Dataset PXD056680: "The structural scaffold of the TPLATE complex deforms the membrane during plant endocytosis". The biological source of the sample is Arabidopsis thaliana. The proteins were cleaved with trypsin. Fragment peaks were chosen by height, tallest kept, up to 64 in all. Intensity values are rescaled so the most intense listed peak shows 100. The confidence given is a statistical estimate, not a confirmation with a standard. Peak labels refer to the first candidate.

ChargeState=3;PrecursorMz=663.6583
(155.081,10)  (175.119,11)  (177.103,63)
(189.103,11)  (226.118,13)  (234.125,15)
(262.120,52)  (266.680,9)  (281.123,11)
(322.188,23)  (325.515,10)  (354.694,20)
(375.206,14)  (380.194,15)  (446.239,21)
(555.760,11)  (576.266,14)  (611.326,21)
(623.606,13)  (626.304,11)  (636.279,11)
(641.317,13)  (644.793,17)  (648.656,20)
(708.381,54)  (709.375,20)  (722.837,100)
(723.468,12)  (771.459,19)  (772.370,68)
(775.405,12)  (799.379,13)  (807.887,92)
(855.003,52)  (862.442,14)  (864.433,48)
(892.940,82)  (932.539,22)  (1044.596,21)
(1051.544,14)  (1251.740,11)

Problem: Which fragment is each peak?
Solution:
y1+: 175.119
a1+: 177.103
y3++: 226.118
a2+: 234.125
b2+: 262.120
y2+: 322.188
b3+: 375.206
b4+: 446.239
y9++: 576.266
y10-NH3++: 636.279
y10++: 644.793
y12++: 722.837
y13++: 772.370
y14-NH3++: 799.379
y14++: 807.887
y15++: 864.433
y16++: 892.940

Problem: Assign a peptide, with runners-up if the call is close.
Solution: [Carbamidomethyl]-FGLAVGVHNEEGRDEFR
Certainty: very likely
Alternatives: none close